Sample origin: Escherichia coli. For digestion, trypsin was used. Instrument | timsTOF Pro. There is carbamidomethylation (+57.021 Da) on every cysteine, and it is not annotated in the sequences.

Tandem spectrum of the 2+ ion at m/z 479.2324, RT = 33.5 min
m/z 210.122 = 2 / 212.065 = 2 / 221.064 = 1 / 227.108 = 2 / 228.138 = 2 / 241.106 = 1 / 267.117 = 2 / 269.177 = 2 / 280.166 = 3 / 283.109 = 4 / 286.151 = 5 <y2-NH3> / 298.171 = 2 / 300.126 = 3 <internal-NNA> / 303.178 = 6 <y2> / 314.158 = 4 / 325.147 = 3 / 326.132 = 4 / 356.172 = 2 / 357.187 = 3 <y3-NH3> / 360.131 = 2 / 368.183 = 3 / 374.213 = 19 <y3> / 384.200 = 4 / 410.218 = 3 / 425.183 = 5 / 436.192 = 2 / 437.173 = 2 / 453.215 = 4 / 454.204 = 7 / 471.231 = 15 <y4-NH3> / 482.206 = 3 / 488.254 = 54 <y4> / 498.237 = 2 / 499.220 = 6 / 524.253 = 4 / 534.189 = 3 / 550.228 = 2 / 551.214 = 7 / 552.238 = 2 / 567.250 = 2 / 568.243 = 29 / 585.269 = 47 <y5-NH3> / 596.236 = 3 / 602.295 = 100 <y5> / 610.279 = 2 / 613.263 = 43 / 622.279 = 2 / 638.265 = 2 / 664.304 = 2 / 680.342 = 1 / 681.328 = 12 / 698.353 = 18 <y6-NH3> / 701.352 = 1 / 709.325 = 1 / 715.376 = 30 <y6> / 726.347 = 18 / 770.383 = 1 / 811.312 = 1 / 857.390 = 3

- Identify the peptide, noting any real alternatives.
  1. (pyro)-QMLNNAQR (0.99)

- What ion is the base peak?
  m/z: 602.295 | Ion: y5 | Description: the last 5 residues (NNAQR), charge 1+

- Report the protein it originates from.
  D-tagatose-1,6-bisphosphate aldolase subunit GatY (gatY, Q8X4R2), residues 8 to 15.